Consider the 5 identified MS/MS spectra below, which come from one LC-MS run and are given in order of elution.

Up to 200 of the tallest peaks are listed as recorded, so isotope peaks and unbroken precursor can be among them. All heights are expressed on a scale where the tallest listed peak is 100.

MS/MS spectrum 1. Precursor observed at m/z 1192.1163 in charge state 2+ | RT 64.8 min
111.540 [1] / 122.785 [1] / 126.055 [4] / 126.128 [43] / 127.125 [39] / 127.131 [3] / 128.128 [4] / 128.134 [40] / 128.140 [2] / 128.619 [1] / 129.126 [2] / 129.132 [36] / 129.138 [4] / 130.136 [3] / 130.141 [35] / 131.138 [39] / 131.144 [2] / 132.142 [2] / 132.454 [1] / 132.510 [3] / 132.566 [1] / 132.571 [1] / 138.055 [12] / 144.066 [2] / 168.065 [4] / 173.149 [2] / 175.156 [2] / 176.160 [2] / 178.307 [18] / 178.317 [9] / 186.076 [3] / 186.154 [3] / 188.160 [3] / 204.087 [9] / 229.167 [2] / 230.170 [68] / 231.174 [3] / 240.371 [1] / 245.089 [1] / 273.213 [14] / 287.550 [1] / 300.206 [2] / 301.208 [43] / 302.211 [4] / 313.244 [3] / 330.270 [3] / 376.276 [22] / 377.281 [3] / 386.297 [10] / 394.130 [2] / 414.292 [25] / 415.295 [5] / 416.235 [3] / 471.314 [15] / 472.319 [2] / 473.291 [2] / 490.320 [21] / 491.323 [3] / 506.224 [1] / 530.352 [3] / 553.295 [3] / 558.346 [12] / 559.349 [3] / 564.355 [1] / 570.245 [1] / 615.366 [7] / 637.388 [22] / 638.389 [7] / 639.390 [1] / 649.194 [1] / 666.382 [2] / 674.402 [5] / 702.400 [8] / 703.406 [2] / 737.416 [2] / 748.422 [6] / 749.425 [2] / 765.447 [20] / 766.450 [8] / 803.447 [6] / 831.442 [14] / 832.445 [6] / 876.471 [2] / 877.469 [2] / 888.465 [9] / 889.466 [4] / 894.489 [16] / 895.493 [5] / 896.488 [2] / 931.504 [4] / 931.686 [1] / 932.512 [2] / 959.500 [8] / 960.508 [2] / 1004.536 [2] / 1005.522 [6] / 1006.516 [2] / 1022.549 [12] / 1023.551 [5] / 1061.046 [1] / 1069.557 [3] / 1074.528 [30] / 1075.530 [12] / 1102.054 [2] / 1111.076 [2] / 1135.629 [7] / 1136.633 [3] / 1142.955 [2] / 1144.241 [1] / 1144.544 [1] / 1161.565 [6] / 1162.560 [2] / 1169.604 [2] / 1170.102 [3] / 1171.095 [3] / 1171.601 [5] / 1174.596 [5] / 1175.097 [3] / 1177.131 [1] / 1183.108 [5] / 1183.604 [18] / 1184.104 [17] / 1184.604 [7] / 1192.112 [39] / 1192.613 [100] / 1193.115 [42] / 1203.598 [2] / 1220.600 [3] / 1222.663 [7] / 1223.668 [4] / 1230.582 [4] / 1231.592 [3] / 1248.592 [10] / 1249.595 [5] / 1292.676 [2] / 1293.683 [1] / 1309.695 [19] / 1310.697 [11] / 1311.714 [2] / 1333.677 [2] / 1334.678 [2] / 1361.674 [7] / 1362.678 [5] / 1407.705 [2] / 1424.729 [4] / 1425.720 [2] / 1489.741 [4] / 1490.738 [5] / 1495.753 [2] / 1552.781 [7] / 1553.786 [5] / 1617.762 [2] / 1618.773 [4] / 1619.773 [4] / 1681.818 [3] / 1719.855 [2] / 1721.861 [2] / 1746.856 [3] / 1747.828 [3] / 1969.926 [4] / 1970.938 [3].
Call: (+229.16)-AIGSGSEGADSSLQEQFNK(+229.16) [very high]
Annotation:
376.276 → y1
490.320 → y2
637.388 → y3
765.447 → y4
894.489 → y5
1022.549 → y6
1135.629 → y7
1222.663 → y8
1309.695 → y9
1424.729 → y10
1495.753 → y11
1552.781 → y12
1681.818 → y13
1969.926 → y17
301.208 → b1
414.292 → b2
471.314 → b3
558.346 → b4
615.366 → b5
702.400 → b6
831.442 → b7
888.465 → b8
959.500 → b9
1074.528 → b10
1161.565 → b11
1248.592 → b12
1361.674 → b13
1489.741 → b14
1618.773 → b15
473.291 → y2-NH3
748.422 → y4-NH3
876.471 → y5-H2O
1004.536 → y6-H2O
1005.522 → y6-NH3
1292.676 → y9-NH3
1407.705 → y10-NH3
1230.582 → b12-H2O
273.213 → a1
386.297 → a2
530.352 → a4
674.402 → a6
803.447 → a7
931.504 → a9
1220.600 → a12
1333.677 → a13
1183.108 → p-H2O 2+
1183.604 → p-NH3 2+
1192.112 → p 2+
230.170 → cleaved tag
126.128 → reporter ion
127.125 → reporter ion
127.131 → reporter ion
128.128 → reporter ion
128.134 → reporter ion
128.140 → reporter ion
129.126 → reporter ion
129.132 → reporter ion
129.138 → reporter ion
130.136 → reporter ion
130.141 → reporter ion
131.138 → reporter ion
131.144 → reporter ion
132.142 → reporter ion iso1
231.174 → cleaved tag iso1
302.211 → b1 iso1
377.281 → y1 iso1
415.295 → b2 iso1
472.319 → b3 iso1
491.323 → y2 iso1
559.349 → b4 iso1
638.389 → y3 iso1
639.390 → y3 iso2
703.406 → b6 iso1
749.425 → y4-NH3 iso1
766.450 → y4 iso1
832.445 → b7 iso1
877.469 → y5-H2O iso1
889.466 → b8 iso1
895.493 → y5 iso1
896.488 → y5 iso2
932.512 → a9 iso1
960.508 → b9 iso1
1006.516 → y6-NH3 iso1
1023.551 → y6 iso1
1075.530 → b10 iso1
1136.633 → y7 iso1
1162.560 → b11 iso1
1184.104 → p-NH3 2+ iso1
1184.604 → p-NH3 2+ iso2
1192.613 → p 2+ iso1
1193.115 → p 2+ iso2
1223.668 → y8 iso1
1231.592 → b12-H2O iso1
1249.595 → b12 iso1
1293.683 → y9-NH3 iso1
1310.697 → y9 iso1
1334.678 → a13 iso1
1362.678 → b13 iso1
1490.738 → b14 iso1
1553.786 → y12 iso1
1619.773 → b15 iso1
1970.938 → y17 iso1

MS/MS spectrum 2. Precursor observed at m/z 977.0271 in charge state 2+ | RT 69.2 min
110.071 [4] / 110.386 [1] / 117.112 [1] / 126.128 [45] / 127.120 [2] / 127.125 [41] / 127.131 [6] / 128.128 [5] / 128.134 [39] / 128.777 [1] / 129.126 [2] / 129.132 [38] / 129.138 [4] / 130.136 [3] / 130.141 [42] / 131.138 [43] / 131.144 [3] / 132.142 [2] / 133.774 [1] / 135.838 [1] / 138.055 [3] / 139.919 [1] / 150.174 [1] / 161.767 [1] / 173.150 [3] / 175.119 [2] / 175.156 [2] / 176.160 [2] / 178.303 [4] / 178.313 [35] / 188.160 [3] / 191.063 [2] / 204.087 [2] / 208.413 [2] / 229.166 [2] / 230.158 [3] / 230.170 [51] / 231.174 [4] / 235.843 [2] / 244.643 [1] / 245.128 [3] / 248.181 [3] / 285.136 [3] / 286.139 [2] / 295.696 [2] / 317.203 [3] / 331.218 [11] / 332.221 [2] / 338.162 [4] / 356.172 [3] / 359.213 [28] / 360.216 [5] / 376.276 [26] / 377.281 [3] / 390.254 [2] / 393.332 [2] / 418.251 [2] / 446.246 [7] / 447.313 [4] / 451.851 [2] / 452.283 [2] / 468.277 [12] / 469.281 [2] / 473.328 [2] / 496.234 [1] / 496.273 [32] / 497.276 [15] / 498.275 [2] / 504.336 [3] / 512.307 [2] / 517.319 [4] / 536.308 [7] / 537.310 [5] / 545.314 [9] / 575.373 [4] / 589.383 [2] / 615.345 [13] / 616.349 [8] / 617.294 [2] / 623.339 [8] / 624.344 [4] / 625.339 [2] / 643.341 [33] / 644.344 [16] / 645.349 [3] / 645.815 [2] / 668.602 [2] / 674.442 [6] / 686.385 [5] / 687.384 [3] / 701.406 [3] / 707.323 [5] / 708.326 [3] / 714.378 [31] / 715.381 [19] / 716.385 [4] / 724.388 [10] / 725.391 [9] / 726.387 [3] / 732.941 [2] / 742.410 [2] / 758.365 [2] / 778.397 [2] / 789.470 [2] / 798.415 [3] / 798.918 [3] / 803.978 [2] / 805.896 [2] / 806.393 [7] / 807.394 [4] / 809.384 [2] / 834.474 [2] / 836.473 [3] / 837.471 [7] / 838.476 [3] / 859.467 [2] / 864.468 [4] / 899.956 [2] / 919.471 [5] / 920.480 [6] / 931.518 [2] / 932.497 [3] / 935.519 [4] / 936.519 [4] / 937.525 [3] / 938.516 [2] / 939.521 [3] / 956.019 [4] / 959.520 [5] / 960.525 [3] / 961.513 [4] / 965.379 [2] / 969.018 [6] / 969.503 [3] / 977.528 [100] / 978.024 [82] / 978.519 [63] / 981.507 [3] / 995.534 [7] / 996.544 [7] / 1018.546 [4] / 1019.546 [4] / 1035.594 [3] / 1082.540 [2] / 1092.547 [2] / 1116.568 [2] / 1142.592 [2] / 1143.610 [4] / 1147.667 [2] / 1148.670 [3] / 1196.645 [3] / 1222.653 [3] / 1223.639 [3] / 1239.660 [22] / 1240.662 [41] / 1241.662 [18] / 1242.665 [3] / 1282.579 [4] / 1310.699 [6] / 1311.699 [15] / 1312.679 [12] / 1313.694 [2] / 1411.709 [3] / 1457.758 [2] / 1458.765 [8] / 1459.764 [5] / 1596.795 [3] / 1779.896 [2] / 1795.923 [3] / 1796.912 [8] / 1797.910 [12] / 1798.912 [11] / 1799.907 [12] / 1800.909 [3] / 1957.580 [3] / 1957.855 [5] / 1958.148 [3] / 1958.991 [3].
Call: (+229.16)-EHFAPFGTITSC(+57.02)K(+229.16) [high]
Annotation:
376.276 → y1
536.308 → y2
623.339 → y3
724.388 → y4
837.471 → y5
938.516 → y6
995.534 → y7
1239.660 → y9
1310.699 → y10
1457.758 → y11
359.213 → b1
496.273 → b2
643.341 → b3
714.378 → b4
1116.568 → b8
1312.679 → b10-H2O
331.218 → a1
468.277 → a2
615.345 → a3
686.385 → a4
245.128 → internal PF
285.136 → internal HF
356.172 → internal HFA
110.071 → immonium H
230.170 → cleaved tag
126.128 → reporter ion
127.120 → reporter ion
127.125 → reporter ion
127.131 → reporter ion
128.128 → reporter ion
128.134 → reporter ion
129.126 → reporter ion
129.132 → reporter ion
129.138 → reporter ion
130.136 → reporter ion
130.141 → reporter ion
131.138 → reporter ion
131.144 → reporter ion
132.142 → reporter ion iso1
231.174 → cleaved tag iso1
332.221 → a1 iso1
360.216 → b1 iso1
377.281 → y1 iso1
469.281 → a2 iso1
497.276 → b2 iso1
498.275 → b2 iso2
537.310 → y2 iso1
616.349 → a3 iso1
624.344 → y3 iso1
644.344 → b3 iso1
645.349 → b3 iso2
687.384 → a4 iso1
715.381 → b4 iso1
716.385 → b4 iso2
725.391 → y4 iso1
838.476 → y5 iso1
996.544 → y7 iso1

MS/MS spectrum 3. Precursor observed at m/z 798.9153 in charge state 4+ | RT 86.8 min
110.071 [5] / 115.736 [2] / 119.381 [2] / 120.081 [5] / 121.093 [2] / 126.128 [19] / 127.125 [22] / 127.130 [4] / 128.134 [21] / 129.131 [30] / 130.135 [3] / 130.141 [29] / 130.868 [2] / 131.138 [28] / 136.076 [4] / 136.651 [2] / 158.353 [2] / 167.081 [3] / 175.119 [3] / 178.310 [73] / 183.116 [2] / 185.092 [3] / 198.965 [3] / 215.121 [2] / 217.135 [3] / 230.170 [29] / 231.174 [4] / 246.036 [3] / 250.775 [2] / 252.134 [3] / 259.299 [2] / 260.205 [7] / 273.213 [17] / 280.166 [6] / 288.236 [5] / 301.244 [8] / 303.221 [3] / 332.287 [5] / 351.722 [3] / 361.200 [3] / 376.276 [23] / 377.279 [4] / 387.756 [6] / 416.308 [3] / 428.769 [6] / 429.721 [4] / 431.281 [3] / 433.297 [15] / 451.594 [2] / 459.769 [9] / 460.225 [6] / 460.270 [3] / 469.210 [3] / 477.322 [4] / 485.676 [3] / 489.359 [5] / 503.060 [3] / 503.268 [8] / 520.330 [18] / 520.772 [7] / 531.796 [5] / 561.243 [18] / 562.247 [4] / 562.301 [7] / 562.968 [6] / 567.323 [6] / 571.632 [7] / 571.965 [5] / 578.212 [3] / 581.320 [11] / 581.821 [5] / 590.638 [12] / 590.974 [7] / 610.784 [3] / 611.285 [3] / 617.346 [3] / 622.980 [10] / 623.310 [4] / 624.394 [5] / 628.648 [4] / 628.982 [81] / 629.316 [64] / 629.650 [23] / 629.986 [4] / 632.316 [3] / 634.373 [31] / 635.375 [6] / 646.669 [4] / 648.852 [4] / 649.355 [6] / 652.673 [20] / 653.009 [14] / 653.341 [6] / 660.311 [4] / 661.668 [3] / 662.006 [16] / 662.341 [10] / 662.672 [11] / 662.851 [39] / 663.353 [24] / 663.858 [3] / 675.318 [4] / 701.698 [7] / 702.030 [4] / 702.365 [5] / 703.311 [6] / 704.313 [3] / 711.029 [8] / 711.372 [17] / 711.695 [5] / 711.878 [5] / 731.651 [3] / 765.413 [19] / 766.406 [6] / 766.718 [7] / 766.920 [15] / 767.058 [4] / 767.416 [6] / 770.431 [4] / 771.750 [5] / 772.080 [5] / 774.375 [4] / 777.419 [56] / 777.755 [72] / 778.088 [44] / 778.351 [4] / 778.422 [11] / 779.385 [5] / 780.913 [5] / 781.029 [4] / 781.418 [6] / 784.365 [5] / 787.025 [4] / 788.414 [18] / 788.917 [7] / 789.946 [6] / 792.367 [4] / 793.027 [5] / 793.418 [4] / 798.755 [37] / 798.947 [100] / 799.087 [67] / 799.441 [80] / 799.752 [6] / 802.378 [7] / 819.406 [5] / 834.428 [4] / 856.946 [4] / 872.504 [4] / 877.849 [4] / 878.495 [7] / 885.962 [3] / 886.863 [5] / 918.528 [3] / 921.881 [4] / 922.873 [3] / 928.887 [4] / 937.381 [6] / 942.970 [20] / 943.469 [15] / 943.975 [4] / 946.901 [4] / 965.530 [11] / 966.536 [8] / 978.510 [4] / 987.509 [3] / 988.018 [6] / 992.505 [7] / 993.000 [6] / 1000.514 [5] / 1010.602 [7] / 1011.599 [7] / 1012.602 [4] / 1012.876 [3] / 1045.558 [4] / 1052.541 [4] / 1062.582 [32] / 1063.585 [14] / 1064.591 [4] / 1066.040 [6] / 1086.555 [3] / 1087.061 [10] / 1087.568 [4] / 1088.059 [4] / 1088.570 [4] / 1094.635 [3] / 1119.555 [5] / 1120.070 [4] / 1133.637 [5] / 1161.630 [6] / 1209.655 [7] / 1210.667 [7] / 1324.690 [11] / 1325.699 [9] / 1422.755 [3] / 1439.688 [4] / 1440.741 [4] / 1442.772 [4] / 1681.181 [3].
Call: (+229.16)-TDK(+229.16)DGWYPPGHGDVFPSLMNSGK(+229.16) [very high]
Annotation:
376.276 → y1
433.297 → y2
520.330 → y3
634.373 → y4
765.413 → y5
878.495 → y6
965.530 → y7
1062.582 → y8
531.796 → y8 2+
1209.655 → y9
918.528 → b4
459.769 → b4 2+
1161.630 → b6
581.320 → b6 2+
1324.690 → b7
662.851 → b7 2+
711.372 → b8 2+
788.414 → b10 2+
856.946 → b11 2+
571.632 → b11 3+
590.638 → b12 3+
942.970 → b13 2+
628.982 → b13 3+
992.505 → b14 2+
662.006 → b14 3+
1066.040 → b15 2+
711.029 → b15 3+
617.346 → y4-NH3
1045.558 → y8-NH3
303.221 → a1
1133.637 → a6
167.081 → internal PS-H2O
185.092 → internal PS
252.134 → internal PPG
561.243 → internal PPGHGD
110.071 → immonium H
120.081 → immonium F
136.076 → immonium Y
230.170 → cleaved tag
126.128 → reporter ion
127.125 → reporter ion
127.130 → reporter ion
128.134 → reporter ion
129.131 → reporter ion
130.135 → reporter ion
130.141 → reporter ion
131.138 → reporter ion
231.174 → cleaved tag iso1
377.279 → y1 iso1
460.270 → b4 2+ iso1
562.247 → internal PPGHGD iso1
571.965 → b11 3+ iso1
581.821 → b6 2+ iso1
590.974 → b12 3+ iso1
629.316 → b13 3+ iso1
629.650 → b13 3+ iso2
629.986 → b13 3+ iso3
635.375 → y4 iso1
662.341 → b14 3+ iso1
662.672 → b14 3+ iso2
663.353 → b7 2+ iso1
663.858 → b7 2+ iso2
711.878 → b8 2+ iso1
788.917 → b10 2+ iso1
943.469 → b13 2+ iso1
943.975 → b13 2+ iso2
966.536 → y7 iso1
993.000 → b14 2+ iso1
1063.585 → y8 iso1
1064.591 → y8 iso2
1210.667 → y9 iso1
1325.699 → b7 iso1

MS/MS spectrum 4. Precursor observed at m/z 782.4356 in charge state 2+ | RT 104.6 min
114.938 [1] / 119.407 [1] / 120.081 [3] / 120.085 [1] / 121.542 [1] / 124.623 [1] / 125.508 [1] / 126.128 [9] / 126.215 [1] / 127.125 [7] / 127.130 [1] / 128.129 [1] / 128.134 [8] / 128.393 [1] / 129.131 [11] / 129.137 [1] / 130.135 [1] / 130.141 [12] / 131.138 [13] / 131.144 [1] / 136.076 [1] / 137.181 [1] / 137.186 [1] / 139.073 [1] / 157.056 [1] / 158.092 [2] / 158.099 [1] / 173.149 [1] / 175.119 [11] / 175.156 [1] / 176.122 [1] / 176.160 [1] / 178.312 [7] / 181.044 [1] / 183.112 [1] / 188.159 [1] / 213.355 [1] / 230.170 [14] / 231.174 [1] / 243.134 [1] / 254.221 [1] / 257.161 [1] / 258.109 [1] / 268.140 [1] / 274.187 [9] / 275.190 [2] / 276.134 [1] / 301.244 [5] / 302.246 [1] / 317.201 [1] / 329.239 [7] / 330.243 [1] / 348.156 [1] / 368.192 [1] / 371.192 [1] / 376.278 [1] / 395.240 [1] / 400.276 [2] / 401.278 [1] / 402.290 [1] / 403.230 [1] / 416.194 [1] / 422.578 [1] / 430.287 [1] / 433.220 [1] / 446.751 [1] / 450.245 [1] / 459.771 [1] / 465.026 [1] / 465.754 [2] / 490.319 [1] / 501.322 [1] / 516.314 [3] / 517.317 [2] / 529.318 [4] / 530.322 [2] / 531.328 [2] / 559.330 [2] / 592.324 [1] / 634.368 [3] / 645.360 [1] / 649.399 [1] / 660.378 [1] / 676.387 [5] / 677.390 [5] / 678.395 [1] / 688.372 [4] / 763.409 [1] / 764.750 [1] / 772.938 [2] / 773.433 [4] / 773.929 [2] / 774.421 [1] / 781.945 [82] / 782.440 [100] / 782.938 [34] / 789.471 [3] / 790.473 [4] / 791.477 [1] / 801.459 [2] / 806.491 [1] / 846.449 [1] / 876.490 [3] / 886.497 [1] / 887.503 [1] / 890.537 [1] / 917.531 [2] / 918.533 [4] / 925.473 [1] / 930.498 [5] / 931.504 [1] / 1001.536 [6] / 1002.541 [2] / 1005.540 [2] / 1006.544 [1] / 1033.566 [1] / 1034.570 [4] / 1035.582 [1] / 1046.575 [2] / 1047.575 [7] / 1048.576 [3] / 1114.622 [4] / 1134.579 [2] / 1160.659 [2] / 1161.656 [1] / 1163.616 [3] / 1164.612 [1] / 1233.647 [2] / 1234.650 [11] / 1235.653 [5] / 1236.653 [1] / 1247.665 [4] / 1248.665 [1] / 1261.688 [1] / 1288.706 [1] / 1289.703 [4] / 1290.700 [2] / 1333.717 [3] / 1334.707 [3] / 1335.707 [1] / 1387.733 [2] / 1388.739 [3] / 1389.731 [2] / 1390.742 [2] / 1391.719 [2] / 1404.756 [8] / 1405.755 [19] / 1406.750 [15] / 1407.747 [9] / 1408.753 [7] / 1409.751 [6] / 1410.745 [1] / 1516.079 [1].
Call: (+229.16)-SLEEIEALFQR [very high]
Annotation:
175.119 → y1
450.245 → y3
634.368 → y5
763.409 → y6
876.490 → y7
1005.540 → y8
1134.579 → y9
1247.665 → y10
317.201 → b1
430.287 → b2
559.330 → b3
688.372 → b4
801.459 → b5
930.498 → b6
1001.536 → b7
1114.622 → b8
1261.688 → b9
158.092 → y1-NH3
433.220 → y3-NH3
402.290 → a2
660.378 → a4
773.433 → p-H2O 2+
120.081 → immonium F
230.170 → cleaved tag
126.128 → reporter ion
127.125 → reporter ion
127.130 → reporter ion
128.129 → reporter ion
128.134 → reporter ion
129.131 → reporter ion
129.137 → reporter ion
130.135 → reporter ion
130.141 → reporter ion
131.138 → reporter ion
131.144 → reporter ion
176.122 → y1 iso1
231.174 → cleaved tag iso1
773.929 → p-H2O 2+ iso1
931.504 → b6 iso1
1002.541 → b7 iso1
1006.544 → y8 iso1
1248.665 → y10 iso1
Likely interfering peptide: (+229.16)-VAEFLQELEVR (2+), giving y2 274.187, b2 400.276, y3 403.230, y4 516.314, b3 529.318, y5 645.360, b4 676.387, b5 789.471, y7 886.497, b6 917.531, y8 1033.566, b7 1046.575, y10 1233.647, b9 1288.706

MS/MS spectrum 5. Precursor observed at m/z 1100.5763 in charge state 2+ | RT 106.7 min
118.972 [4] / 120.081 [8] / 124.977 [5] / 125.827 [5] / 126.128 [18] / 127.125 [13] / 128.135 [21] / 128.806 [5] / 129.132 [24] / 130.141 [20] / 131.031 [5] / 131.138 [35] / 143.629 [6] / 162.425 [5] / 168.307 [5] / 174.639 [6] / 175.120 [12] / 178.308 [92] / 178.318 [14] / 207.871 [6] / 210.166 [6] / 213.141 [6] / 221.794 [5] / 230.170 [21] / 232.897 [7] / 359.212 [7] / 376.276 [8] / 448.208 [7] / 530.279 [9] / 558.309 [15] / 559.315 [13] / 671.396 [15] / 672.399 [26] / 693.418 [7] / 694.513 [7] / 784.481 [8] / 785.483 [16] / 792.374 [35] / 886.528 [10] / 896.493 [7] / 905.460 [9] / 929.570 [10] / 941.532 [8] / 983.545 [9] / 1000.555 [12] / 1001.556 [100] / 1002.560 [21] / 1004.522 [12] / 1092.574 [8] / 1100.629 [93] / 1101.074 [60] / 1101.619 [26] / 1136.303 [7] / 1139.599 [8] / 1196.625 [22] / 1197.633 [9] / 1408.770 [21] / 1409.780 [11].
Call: (+229.16)-EGNFDLVGNNFPVFFVR [high]
Annotation:
175.120 → y1
1139.599 → y9
1196.625 → y10
1408.770 → y12
359.212 → b1
530.279 → b3
792.374 → b5
905.460 → b6
1004.522 → b7
120.081 → immonium F
230.170 → cleaved tag
126.128 → reporter ion
127.125 → reporter ion
128.135 → reporter ion
129.132 → reporter ion
130.141 → reporter ion
131.138 → reporter ion
1197.633 → y10 iso1
1409.780 → y12 iso1

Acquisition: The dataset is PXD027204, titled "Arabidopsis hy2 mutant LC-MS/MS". Sample species: Arabidopsis thaliana. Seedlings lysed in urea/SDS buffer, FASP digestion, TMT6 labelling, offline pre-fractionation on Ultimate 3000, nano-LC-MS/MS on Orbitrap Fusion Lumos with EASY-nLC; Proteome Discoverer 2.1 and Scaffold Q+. Recorded for this sample: strain: Col-4; material: seedlings; genotype: wild type; medium: half-strength Murashige and Skoog, 1% sucrose, agar; fraction: 5. The protein sample was treated with trypsin for digestion. Spectra from Orbitrap Fusion Lumos, fragmentation method HCD.